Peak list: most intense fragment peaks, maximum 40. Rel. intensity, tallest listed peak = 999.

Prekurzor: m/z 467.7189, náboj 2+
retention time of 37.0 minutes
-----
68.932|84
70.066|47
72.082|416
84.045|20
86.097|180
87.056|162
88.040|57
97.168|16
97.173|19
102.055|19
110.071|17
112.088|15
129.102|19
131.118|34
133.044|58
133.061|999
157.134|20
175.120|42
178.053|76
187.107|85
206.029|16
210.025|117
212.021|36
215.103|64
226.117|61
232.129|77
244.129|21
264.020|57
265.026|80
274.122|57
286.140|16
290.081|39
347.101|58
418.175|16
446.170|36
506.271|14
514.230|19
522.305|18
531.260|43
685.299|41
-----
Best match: LC[+57.0215]EGVGSVN, 30%
Annotated peaks: y1 = 133.061 | y2 = 232.129 | b2 = 274.122 | y2-NH3 = 215.103 | b7-H2O = 685.299 | int SV = 187.107 | int VGS-H2O = 226.117 | int VGS = 244.129 | int EGV = 286.140 | int C[+57.0215]E = 290.081 | int C[+57.0215]EG = 347.101 | int C[+57.0215]EGV = 446.170 | V immonium = 72.082 | E-H2O immonium = 84.045 | L/I immonium = 86.097 | N immonium = 87.056 | E immonium = 102.055 | C(cam) immonium = 133.044

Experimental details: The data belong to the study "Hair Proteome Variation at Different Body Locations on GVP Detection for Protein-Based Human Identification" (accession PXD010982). Sample from Homo sapiens. Enzymatic digestion was performed using trypsin. Instrument = Q Exactive; fragmentation = HCD.